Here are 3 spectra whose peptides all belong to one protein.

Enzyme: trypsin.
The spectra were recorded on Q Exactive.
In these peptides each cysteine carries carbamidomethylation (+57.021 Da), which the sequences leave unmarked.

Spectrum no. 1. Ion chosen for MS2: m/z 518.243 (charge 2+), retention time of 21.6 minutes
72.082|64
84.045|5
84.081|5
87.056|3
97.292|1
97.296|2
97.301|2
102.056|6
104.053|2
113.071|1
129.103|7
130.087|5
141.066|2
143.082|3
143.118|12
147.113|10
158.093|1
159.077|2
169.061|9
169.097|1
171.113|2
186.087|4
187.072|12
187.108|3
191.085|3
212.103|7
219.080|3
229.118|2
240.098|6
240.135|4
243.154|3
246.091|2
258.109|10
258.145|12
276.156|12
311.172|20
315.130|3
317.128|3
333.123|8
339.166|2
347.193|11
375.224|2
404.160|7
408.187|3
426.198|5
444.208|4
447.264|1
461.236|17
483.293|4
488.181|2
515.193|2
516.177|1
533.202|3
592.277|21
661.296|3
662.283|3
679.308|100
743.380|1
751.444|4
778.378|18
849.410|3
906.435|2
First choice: EGAVSMNAEK, 99%
Peak labels:
147.113: y1
276.156: y2
347.193: y3
461.236: y4
592.277: y5
679.308: y6
778.378: y7
849.410: y8
906.435: y9
187.072: b2
258.109: b3
444.208: b5
129.103: y1-H2O
130.087: y1-NH3
258.145: y2-H2O
661.296: y6-H2O
662.283: y6-NH3
169.061: b2-H2O
240.098: b3-H2O
339.166: b4-H2O
426.198: b5-H2O
102.056: a1
159.077: a2
143.118: internal AV-CO
158.093: internal NA-CO
169.097: internal VS-H2O
171.113: internal AV
186.087: internal NA
187.108: internal VS
191.085: internal SM-CO
219.080: internal SM
246.091: internal MN
315.130: internal NAE
317.128: internal MNA
333.123: internal SMN
404.160: internal SMNA
72.082: imm. V
84.045: imm. E-H2O
84.081: imm. K-NH3
87.056: imm. N
104.053: imm. M

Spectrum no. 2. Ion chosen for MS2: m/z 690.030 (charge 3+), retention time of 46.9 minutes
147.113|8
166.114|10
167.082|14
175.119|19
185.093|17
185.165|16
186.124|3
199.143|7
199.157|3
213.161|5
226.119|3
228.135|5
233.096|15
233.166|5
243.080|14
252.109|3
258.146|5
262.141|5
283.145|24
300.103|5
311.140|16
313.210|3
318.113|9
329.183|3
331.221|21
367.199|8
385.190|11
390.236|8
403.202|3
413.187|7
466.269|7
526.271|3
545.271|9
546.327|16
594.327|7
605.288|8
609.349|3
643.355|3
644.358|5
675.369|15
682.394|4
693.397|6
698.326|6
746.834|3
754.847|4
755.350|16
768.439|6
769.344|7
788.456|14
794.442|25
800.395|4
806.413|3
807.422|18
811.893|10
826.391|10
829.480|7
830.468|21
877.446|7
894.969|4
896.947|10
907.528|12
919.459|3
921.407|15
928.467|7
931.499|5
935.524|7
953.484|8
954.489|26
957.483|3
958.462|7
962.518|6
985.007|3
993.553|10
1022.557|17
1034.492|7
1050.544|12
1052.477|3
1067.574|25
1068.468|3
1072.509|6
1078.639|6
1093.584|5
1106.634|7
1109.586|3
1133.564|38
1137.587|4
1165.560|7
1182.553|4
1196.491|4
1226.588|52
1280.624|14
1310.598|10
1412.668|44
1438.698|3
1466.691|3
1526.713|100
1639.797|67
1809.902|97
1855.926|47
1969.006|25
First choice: VLSGRPSAYSDFLEGVKDK, 99%
Peak labels:
147.113: y1
262.141: y2
390.236: y3
546.327: y5
675.369: y6
788.456: y7
935.524: y8
1050.544: y9
1137.587: y10
1855.926: y17
928.467: y17++
1969.006: y18
985.007: y18++
213.161: b2
768.439: b8
931.499: b9
1133.564: b11
1280.624: b12
329.183: y6-H2O++
919.459: y17-H2O++
894.969: b17-H2O++
185.165: a2
258.146: internal LSG
Probable second peptide in the scan: EMGLINWHNSAEEIDRR [z=3] - y1 175.119, b3 318.113, y2 331.221, y10 1226.588, y11 1412.668, y12 1526.713, y13 1639.797, y15 1809.902

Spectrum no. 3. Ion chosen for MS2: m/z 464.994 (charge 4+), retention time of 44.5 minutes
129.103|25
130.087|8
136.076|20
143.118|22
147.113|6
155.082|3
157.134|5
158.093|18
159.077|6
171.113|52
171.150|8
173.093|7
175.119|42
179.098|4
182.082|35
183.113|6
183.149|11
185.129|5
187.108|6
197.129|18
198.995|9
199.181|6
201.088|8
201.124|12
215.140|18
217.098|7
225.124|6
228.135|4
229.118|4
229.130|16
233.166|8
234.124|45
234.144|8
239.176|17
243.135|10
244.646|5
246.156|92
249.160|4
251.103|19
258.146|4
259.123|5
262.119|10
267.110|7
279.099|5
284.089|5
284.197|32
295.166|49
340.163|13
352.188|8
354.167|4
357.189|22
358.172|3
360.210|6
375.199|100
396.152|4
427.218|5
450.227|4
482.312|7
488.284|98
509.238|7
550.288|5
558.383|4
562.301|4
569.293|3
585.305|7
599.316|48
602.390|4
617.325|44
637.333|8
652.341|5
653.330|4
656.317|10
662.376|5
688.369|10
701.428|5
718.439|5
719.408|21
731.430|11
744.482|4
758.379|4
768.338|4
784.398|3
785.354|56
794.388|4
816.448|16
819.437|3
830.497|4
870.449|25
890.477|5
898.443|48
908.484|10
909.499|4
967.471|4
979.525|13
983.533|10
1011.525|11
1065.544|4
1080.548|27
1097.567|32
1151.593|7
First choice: NFKEHELLSAAELEAR, 99%
Peak labels:
175.119: y1
246.156: y2
375.199: y3
488.284: y4
244.646: y4++
617.325: y5
688.369: y6
262.119: b2
656.317: b5
785.354: b6
898.443: b7
1011.525: b8
585.305: b10++
158.093: y1-NH3
229.130: y2-NH3
357.189: y3-H2O
358.172: y3-NH3
179.098: y3-H2O++
599.316: y5-H2O
768.338: b6-NH3
1080.548: b9-H2O
1151.593: b10-H2O
234.124: a2
870.449: a7
983.533: a8
159.077: internal SA
173.093: internal AE-CO
183.113: internal LS-H2O
201.088: internal AE
201.124: internal LS
215.140: internal EL-CO
225.124: internal EL-H2O
243.135: internal EL
258.146: internal KE
267.110: internal EH
396.152: internal EHE
509.238: internal EHEL

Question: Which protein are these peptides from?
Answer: phenylalanine--tRNA ligase (pheS, A0A0B7GVG9, Treponema phagedenis).

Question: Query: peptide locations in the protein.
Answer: NFKEHELLSAAELEAR (20-35), EGAVSMNAEK (122-131), VLSGRPSAYSDFLEGVKDK (252-270).

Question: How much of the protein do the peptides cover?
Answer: A total of 45 of 515 residues (9%).